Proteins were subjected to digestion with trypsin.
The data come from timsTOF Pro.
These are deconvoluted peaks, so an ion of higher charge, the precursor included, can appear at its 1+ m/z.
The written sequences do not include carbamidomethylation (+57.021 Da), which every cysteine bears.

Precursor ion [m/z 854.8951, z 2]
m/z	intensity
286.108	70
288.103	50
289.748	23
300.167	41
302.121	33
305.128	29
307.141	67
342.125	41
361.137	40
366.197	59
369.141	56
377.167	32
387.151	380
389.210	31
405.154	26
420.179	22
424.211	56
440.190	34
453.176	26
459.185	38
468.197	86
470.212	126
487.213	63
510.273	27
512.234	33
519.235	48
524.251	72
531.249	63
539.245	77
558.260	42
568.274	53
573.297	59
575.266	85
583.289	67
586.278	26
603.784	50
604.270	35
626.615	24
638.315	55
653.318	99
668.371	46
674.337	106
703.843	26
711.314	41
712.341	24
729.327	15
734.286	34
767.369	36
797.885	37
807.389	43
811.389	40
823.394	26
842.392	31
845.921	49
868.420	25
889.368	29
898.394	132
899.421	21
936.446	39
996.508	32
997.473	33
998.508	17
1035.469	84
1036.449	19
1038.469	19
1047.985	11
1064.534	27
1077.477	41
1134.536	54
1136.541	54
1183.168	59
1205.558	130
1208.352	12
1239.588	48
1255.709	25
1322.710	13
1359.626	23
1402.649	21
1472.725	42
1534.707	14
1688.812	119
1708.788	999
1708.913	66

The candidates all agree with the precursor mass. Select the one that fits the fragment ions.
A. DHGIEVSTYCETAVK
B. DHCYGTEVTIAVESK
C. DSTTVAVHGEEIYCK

The answer is DSTTVAVHGEEIYCK, option C. Matched b and y ions per candidate: 0 for A, 0 for B and 16 for C.

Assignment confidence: secure, 99%
Fragment annotation: [(307.141, "y2+ +CK"), (470.212, "y3+ +Y"), (583.289, "y4+ +I"), (712.341, "y5+ +E"), (898.394, "y7+ +GE"), (1035.469, "y8+ +H"), (1134.536, "y9+ +V"), (1205.558, "y10+ +A"), (405.154, "b4+"), (575.266, "b6+ +VA"), (674.337, "b7+ +V"), (811.389, "b8+ +H"), (868.420, "b9+ +G"), (997.473, "b10+ +E"), (1239.588, "b12+ +EI"), (1402.649, "b13+ +Y"), (453.176, "y3-NH3+"), (286.108, "b3-H2O+"), (387.151, "b4-H2O+"), (377.167, "a4+"), (1708.788, "p+")]